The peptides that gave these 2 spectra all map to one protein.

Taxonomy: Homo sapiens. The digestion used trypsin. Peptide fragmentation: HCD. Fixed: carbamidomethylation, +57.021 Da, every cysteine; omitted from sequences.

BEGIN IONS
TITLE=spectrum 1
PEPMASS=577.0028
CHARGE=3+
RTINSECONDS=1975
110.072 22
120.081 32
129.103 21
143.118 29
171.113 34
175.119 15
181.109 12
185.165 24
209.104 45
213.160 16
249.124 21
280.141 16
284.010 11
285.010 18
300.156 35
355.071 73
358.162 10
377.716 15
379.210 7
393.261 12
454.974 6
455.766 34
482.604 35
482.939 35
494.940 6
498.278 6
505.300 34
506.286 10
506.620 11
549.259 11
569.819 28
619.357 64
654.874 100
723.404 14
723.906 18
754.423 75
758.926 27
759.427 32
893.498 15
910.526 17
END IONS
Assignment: IVAHAVEVPAVQSPRR (99%)
Peak annotations: 110.072 [H immonium]; 175.119 [y1]; 185.165 [a2]; 213.160 [b2]; 280.141 [int(AHA)]; 300.156 [int(AVE)]; 379.210 [int(VAHA)]; 455.766 [y8^2+]; 482.604 [y13^3+]; 482.939 [y13^3+ iso1]; 498.278 [y4-NH3]; 505.300 [y9^2+]; 506.286 [y14^3+]; 506.620 [y14^3+ iso1]; 569.819 [y10^2+]; 619.357 [y11^2+]; 654.874 [y12^2+]; 723.404 [y13^2+]; 723.906 [y13^2+ iso1]; 758.926 [y14^2+]; 759.427 [y14^2+ iso1]; 893.498 [y8-NH3]; 910.526 [y8]

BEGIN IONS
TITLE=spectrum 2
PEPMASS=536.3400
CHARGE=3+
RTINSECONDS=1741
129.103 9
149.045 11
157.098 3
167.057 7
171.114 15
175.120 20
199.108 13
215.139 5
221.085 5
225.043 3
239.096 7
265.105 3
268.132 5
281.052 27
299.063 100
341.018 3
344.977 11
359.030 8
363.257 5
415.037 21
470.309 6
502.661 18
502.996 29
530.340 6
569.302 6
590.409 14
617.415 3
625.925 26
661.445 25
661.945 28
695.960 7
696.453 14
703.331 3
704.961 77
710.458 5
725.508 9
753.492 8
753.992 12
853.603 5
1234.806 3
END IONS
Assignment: TPSAAAVRKPIVLKR (90%)
Peak annotations: 171.114 [a2]; 175.120 [y1]; 199.108 [b2]; 268.132 [b3-H2O]; 363.257 [y6^2+]; 470.309 [y13^3+]; 502.661 [y14^3+]; 502.996 [y14^3+ iso1]; 530.340 [p-H2O^3+]; 590.409 [y10^2+]; 617.415 [y11-NH3^2+]; 625.925 [y11^2+]; 661.445 [y12^2+]; 661.945 [y12^2+ iso1]; 695.960 [y13-H2O^2+]; 696.453 [y13-NH3^2+]; 704.961 [y13^2+]; 725.508 [y6]; 753.492 [y14^2+]; 753.992 [y14^2+ iso1]; 853.603 [y7]

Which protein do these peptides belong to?
Sororin (CDCA5, Q96FF9).

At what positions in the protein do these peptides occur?
TPSAAAVRKPIVLKR (48-62), IVAHAVEVPAVQSPRR (63-78).

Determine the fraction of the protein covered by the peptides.
12% of the protein: 31 of 252 residues.